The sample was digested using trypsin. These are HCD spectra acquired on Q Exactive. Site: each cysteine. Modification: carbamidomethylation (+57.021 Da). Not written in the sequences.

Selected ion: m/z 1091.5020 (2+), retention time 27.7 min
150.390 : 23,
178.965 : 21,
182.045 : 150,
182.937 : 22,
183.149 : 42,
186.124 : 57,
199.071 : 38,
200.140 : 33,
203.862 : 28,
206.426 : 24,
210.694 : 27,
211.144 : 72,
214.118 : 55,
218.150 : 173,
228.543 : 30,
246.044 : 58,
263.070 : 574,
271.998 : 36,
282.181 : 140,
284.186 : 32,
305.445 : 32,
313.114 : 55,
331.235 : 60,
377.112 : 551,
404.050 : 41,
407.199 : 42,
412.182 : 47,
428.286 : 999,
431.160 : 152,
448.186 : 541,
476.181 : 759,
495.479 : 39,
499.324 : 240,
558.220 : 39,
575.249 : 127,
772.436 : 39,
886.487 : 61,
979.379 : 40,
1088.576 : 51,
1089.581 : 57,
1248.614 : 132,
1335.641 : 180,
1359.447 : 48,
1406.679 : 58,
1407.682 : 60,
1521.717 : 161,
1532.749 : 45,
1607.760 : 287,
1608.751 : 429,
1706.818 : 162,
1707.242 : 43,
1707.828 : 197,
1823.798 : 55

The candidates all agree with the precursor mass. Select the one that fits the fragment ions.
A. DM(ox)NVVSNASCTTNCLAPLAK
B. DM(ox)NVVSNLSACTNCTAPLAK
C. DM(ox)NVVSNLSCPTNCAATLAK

Answer: A

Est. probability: 99%
Peak identities:
mz,ion
183.15,PL-CO internal
186.12,NV-CO internal
199.07,b2-CH4SO
200.14,y2-H2O
211.14,PL internal
214.12,NV internal
218.15,y2
263.07,b2
282.18,LAP internal
313.11,b3-CH4SO
331.24,y3
377.11,b3
412.18,b4-CH4SO
428.29,y4
448.19,a4
476.18,b4
499.32,y5
558.22,b5-NH3
575.25,b5
772.44,y7
886.49,y8
1088.58,y10
1089.58,y10 13C
1248.61,y11
1335.64,y12
1406.68,y13
1407.68,y13 13C
1607.76,y15
1608.75,y15 13C
1706.82,y16
1707.83,y16 13C